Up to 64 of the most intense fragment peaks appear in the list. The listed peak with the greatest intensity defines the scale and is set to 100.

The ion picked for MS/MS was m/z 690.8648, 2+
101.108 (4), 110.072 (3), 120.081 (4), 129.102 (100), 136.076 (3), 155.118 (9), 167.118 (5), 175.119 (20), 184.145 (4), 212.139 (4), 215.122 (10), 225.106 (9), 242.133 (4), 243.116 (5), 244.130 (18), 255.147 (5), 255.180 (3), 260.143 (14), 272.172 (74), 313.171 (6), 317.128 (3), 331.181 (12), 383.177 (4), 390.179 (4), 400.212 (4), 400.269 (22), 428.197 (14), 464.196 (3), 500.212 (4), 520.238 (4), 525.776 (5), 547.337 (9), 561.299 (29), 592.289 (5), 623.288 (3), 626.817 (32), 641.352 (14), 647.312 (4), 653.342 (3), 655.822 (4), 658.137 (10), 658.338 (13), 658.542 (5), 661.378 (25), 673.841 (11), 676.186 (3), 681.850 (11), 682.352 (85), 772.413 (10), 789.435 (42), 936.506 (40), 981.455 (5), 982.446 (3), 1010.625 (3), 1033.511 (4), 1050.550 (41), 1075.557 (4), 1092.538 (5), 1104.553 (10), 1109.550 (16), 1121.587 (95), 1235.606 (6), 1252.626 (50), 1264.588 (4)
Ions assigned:
- y_1, 175.119
- y_2, 272.172
- y_3, 400.269
- y_4, 547.337
- y_5, 661.378
- y_6, 789.435
- y_7, 936.506
- y_8, 1050.550
- y_8^2, 525.776
- y_9, 1121.587
- y_9^2, 561.299
- y_10, 1252.626
- y_10^2, 626.817
- b_2, 260.143
- b_3, 331.181
- b_5, 592.289
- b_8, 981.455
- b_9, 1109.550
- y_2-NH3, 255.147
- y_6-NH3, 772.413
- y_9-NH3, 1104.553
- y_10-NH3, 1235.606
- b_2-H2O, 242.133
- b_2-NH3, 243.116
- b_3-H2O, 313.171
- b_4-NH3, 428.197
- b_9-NH3, 1092.538
- a_1, 101.108
- prec-NH3^2, 682.352
- MAN internal, 317.128
- NFQ internal, 390.179
- MANF internal, 464.196
- imm(F), 120.081
Candidates, best first:
* KMANFQNFKPR: 0.99
Chemical formula: C62H97N19O15S | Theoretical neutral mass: 1379.7132 Da | Matched intensity: 71% | Backbone bonds with an ion: 10 of 10 | Taxon: Homo sapiens | Order not shown by the fragments: none

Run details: The sample derives from Homo sapiens. Conditions of this sample: strain: HEK293T; medium: DMEM with 10% fetal calf serum and 2 mM glutamine; method: Q Exactive, HCD, label-free. Digestion protease: trypsin. Ions fragmented via HCD.